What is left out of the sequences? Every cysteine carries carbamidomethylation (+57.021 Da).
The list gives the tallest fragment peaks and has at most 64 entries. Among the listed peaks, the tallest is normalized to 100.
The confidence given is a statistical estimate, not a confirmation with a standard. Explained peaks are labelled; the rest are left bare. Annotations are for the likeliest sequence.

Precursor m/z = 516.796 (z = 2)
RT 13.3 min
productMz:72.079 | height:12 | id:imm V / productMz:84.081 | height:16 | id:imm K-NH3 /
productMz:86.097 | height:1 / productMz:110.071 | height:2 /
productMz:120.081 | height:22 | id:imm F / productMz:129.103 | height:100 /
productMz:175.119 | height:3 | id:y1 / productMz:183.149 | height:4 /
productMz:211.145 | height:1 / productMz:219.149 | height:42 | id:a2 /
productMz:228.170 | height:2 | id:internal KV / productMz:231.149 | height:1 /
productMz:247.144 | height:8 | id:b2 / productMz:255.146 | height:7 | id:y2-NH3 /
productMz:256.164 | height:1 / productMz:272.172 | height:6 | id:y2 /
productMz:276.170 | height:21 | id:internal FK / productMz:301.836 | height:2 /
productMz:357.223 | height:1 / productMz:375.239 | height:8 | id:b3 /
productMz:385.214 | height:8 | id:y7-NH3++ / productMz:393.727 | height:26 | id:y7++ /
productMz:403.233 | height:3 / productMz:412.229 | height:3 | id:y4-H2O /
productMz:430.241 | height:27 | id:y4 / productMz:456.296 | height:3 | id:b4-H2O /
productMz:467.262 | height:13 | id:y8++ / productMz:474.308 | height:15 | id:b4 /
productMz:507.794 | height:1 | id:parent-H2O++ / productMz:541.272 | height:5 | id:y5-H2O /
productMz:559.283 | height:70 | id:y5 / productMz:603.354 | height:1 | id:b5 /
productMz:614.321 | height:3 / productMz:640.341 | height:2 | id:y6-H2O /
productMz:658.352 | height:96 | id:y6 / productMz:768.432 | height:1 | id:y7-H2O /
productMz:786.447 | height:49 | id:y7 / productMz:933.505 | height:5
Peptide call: VFKVEGTPR (confidence 99%)
Molecular formula: C47H77N13O13
Calculated mass: 1031.5764 Da
Bond coverage: 7 of 8
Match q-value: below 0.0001
Source protein: Elongation factor 3 (SMACR_03040, A0A8S8ZNZ7)
Organism: Sordaria macrospora
Observed mass: 1031.577 Da

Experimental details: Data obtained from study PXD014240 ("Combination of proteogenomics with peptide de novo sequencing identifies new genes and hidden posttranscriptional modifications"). The sample was obtained from Sordaria macrospora. Peptides were generated by digestion with trypsin.